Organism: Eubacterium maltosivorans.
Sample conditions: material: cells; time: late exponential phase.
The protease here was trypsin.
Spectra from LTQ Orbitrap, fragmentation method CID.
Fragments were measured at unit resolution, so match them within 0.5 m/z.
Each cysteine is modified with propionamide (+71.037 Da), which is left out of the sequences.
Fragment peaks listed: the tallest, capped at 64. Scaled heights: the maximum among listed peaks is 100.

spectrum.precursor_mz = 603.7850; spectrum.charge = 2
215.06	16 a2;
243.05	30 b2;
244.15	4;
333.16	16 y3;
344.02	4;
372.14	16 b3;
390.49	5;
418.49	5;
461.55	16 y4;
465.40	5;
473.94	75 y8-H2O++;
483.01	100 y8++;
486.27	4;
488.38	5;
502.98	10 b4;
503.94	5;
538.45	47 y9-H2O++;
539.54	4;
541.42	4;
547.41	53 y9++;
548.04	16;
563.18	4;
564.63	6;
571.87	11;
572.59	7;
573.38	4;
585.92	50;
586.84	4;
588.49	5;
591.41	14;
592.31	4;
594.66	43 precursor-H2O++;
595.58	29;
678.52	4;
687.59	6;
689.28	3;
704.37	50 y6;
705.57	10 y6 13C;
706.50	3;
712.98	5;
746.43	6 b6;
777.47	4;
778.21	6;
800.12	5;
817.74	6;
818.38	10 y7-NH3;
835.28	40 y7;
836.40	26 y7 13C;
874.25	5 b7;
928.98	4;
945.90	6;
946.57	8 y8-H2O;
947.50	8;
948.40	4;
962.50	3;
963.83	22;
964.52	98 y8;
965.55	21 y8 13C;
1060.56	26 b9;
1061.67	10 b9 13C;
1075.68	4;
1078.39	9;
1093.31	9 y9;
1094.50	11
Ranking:
  IEEMNEKGEK [99%]
Precursor mass error: -3.6 ppm; Share of listed intensity explained: 70%; Backbone bonds with an ion: 7 of 9; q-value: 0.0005; Species: Eubacterium maltosivorans; Observed mass: 1205.555 Da; Order not shown by the fragments: N5-E6, G8-E9